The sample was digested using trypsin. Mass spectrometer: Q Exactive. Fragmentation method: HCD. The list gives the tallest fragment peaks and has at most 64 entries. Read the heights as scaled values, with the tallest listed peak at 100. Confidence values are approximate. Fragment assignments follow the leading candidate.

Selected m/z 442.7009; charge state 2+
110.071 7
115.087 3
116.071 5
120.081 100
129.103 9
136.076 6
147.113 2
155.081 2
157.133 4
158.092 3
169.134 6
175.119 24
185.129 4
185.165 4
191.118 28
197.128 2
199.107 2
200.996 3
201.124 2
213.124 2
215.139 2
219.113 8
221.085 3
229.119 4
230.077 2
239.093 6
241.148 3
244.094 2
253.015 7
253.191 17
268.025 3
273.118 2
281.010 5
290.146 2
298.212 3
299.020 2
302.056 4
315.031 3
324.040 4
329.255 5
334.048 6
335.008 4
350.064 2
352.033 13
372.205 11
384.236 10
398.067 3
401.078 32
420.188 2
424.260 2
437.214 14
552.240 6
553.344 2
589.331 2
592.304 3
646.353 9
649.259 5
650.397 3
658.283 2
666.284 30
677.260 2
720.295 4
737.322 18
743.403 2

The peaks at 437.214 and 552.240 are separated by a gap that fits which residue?
It works out to 115.026, which fits aspartate (D) (residue mass 115.027).

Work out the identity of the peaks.
175.119 → y1 +R
290.146 → y2 +D
437.214 → y3 +F
552.240 → y4 +D
666.284 → y5 +N
737.322 → y6 +A
219.113 → b2 +FA
158.092 → y1-NH3
273.118 → y2-NH3
420.188 → y3-NH3
649.259 → y5-NH3
720.295 → y6-NH3
191.118 → a2
230.077 → int. ND
120.081 → immonium F

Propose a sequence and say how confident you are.
1. FANDFDR	very high

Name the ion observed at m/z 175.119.
The annotation at m/z 175.119 is y1, which stands for the last residue (R), charge 1+.

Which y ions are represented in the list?
y1, y2, y3, y4, y5 and y6.